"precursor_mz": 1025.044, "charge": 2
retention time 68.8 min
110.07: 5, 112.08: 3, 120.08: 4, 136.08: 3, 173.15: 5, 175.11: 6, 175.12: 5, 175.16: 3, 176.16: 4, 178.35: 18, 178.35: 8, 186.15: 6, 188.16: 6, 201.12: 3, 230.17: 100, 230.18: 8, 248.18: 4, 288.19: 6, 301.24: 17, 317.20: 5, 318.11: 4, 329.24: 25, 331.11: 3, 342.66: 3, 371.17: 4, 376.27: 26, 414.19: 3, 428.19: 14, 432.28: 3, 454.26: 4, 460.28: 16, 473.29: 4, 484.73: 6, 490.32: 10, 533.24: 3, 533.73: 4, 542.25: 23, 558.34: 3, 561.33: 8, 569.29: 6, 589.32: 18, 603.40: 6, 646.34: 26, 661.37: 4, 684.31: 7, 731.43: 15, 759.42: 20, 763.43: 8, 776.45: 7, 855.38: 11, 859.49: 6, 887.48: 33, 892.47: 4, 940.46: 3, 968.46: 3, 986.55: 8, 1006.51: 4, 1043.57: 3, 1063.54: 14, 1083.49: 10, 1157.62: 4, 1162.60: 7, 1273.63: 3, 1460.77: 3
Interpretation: [+229.1629]-VMEGLQVGNEC[+57.0215]LNK[+229.1629] - 99%
Formula: C81[13C]8H151N21[15N]2O27S2
Explained intensity: 64%
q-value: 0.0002
Protein: Charged multivesicular body protein 6 (Chmp6, P0C0A3)
Location: 100-113
Species: Mus musculus
Observed mass: 2048.073 Da
Order taken from the database: none
Identified fragments: 230.17 cleaved tag | 887.48 b6 | 646.34 b4 | 376.27 y1 | 329.24 b1 | 759.42 b5 | 589.32 b3 | 301.24 a1 | 460.28 b2 | 731.43 a5 | 1063.54 y7 | 490.32 y2 | 763.43 y4 | 986.55 b7 | 561.33 a3 | 1162.60 y8 | 603.40 y3 | 859.49 a6 | 1006.51 y6 | 318.11 MEG internal | 1157.62 b9 | 473.29 y2-NH3 | 892.47 y5 | 1460.77 y11 | 1043.57 b8 | 1273.63 y9-NH3 | 432.28 a2

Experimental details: The study's record names Homo sapiens and Mus musculus. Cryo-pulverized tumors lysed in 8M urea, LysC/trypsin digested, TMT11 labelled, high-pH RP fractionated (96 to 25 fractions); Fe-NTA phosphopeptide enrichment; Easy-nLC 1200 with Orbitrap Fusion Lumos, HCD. Sample details: material: patient-derived xenograft tumor; clinical group: ER-positive breast cancer; fraction: 04. The proteins had been digested by trypsin. Fragmentation | HCD.